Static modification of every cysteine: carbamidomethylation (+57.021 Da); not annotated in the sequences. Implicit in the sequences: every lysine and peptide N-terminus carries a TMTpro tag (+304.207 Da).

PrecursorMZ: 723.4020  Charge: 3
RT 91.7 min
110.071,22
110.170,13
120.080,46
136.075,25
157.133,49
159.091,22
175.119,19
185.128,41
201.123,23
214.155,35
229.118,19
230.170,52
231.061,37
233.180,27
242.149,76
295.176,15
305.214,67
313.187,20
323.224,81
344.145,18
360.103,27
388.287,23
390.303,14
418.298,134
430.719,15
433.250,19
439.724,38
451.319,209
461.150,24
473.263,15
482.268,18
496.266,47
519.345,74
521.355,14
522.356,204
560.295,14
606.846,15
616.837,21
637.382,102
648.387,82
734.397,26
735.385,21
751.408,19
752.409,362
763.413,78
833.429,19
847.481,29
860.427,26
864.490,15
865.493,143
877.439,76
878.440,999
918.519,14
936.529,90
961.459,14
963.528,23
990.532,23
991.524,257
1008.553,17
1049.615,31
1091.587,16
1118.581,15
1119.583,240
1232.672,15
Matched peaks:
- 451.319: y1 +K
- 522.356: y2 +A
- 637.382: y3 +D
- 752.409: y4 +D
- 865.493: y5 +L
- 433.250: y5^2
- 936.529: y6 +A
- 1049.615: y7 +I
- 418.298: b1 +I
- 519.345: b2 +T
- 648.387: b3 +E
- 763.413: b4 +N[Deamidated]
- 878.440: b5 +D
- 991.524: b6 +I
- 1119.583: b7 +Q
- 1232.672: b8 +I
- 734.397: y4-H2O
- 735.385: y4-NH3
- 847.481: y5-H2O
- 918.519: y6-H2O
- 860.427: b5-H2O
- 390.303: a1
- 963.528: a6
- 1091.587: a7
- 157.133: internal-IA-CO
- 185.128: internal-IA
- 201.123: internal-DI-CO
- 214.155: internal-IQ-CO
- 229.118: internal-DI
- 231.061: internal-N[Deamidated]D
- 242.149: internal-IQ
- 313.187: internal-QIA
- 344.145: internal-N[Deamidated]DI
- 360.103: internal-EN[Deamidated]D
- 461.150: internal-TEN[Deamidated]D
- 305.214: cleaved tag
Candidate sequences:
  ITEN[Deamidated]DIQIALDDAK	0.99
PTMs: deamidation on N4
Calculated mass: 2167.1869 Da
Organism: Homo sapiens
Measured neutral mass: 2167.184 Da
Order not shown by the fragments: none

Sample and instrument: Source species: Homo sapiens. The protein sample was treated with trypsin for digestion. These are HCD spectra acquired on Orbitrap Exploris 480.